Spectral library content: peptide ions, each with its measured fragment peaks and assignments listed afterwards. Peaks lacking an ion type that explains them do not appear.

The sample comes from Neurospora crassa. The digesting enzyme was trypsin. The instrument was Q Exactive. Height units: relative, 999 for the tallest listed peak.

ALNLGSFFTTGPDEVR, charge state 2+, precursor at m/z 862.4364
[120.081]=764 = immonium F
[157.133]=605 = a2
[175.119]=346 = y1
[185.128]=631 = b2
[200.139]=484 = internal-LN-CO
[201.123]=131 = internal-EV-CO
[228.134]=620 = internal-LN
[229.118]=201 = internal-EV
[274.187]=389 = y2
[285.156]=127 = internal-NLG
[299.171]=999 = b3
[403.231]=306 = y3
[615.304]=211 = y5
[655.300]=96 = y6-NH3
[672.331]=527 = y6
[773.377]=429 = y7
[874.426]=638 = y8
[1021.493]=645 = y9
[1168.564]=335 = y10
[1255.596]=271 = y11
[1294.605]=103 = y12-H2O
[1312.616]=623 = y12
[1425.698]=101 = y13
Estimated confidence: confident